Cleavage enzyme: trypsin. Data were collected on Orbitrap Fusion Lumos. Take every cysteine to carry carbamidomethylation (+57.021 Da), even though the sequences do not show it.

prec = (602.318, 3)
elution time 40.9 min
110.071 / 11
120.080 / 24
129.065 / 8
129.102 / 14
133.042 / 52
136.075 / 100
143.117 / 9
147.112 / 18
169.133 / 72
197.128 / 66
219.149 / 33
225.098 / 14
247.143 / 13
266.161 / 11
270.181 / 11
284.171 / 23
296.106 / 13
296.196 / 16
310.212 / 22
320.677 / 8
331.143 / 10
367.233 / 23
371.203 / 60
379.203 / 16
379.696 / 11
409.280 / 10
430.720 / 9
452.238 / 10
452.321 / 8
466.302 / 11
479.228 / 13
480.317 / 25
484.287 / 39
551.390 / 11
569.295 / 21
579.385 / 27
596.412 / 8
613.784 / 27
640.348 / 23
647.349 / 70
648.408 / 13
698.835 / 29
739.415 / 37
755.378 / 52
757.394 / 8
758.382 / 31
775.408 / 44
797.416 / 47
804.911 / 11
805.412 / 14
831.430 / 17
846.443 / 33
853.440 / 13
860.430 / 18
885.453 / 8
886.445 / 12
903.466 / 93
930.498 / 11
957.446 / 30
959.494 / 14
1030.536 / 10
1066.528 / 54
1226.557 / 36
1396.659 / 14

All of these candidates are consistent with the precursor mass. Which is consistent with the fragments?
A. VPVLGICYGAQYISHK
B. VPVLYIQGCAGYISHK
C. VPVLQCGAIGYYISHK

Answer: A, VPVLGICYGAQYISHK. b and y ions that find a matching peak: 25 for A, 15 for B and 13 for C.

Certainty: secure, 99%
Fragment ions: imm. H 110.071 | internal-GA 129.065 | y1-H2O 129.102 | imm. C(cam) 133.042 | imm. Y 136.075 | y1 147.112 | a2 169.133 | b2 197.128 | internal-SH 225.098 | y2-H2O 266.161 | internal-VLG 270.181 | y2 284.171 | b3 296.196 | internal-PVL 310.212 | internal-GIC 331.143 | internal-PVLG 367.233 | y3 371.203 | y6-H2O 2+ 379.203 | y6-NH3 2+ 379.696 | b4 409.280 | y8 2+ 452.238 | b5 466.302 | internal-PVLGI 480.317 | y4 484.287 | a6 551.390 | y15 3+ 569.295 | b6 579.385 | y10 2+ 613.784 | internal-PVLGIC 640.348 | y5 647.349 | y12 2+ 698.835 | b7 739.415 | y13 2+ 755.378 | y6-H2O 757.394 | y6-NH3 758.382 | y6 775.408 | y14 2+ 804.911 | y14 2+ iso1 805.412 | y7 846.443 | y15 2+ 853.440 | y8-H2O 885.453 | y8-NH3 886.445 | y8 903.466 | b9 959.494 | b10 1030.536 | y9 1066.528 | y10 1226.557 | y12 1396.659